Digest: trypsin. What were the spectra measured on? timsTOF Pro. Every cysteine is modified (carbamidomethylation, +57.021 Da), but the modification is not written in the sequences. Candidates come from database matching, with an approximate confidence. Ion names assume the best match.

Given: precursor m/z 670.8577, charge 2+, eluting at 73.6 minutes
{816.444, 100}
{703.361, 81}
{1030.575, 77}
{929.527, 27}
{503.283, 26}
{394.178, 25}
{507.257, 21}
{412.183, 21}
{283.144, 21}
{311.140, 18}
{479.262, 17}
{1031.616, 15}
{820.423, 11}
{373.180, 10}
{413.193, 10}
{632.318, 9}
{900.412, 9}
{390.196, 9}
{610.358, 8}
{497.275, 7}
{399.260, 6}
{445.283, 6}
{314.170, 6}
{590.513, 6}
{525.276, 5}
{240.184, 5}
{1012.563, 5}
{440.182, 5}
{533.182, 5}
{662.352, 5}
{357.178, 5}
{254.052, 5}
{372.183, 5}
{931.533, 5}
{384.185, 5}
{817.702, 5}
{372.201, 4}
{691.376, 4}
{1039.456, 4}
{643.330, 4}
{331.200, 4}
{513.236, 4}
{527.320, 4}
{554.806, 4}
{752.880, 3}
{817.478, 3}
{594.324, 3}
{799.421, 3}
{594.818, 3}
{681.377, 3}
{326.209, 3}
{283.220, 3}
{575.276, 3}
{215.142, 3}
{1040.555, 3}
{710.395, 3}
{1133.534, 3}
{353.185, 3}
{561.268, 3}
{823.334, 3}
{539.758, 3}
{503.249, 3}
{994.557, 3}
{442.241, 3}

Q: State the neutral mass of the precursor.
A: By the relation M = (m/z − 1.00728) × 2, M is 1339.701 Da.

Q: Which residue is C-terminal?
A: The residue is lysine (K).

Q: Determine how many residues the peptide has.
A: 11 residues.

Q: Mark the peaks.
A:
m/z 283.144: a2
m/z 311.140: b2
m/z 314.170: int(IAE)
m/z 357.178: int(LQD)
m/z 372.183: y3-H2O
m/z 384.185: a3
m/z 390.196: y3
m/z 394.178: b3-H2O
m/z 399.260: int(TIIA)
m/z 412.183: b3
m/z 497.275: a4
m/z 503.283: y4
m/z 507.257: b4-H2O
m/z 525.276: b4
m/z 632.318: y5
m/z 662.352: p-NH3²⁺
m/z 691.376: b6-H2O
m/z 703.361: y6
m/z 799.421: y7-NH3
m/z 816.444: y7
m/z 820.423: b7-H2O
m/z 929.527: y8
m/z 1012.563: y9-H2O
m/z 1030.575: y9

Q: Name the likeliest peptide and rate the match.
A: FYTIIAELQDK [high, 99%]

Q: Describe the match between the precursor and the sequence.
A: Calc. m/z 670.8585, error -1.1 ppm.

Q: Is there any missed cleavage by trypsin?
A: There are none.

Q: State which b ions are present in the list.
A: b2, b3 and b4.

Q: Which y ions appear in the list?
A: y3, y4, y5, y6, y7, y8 and y9.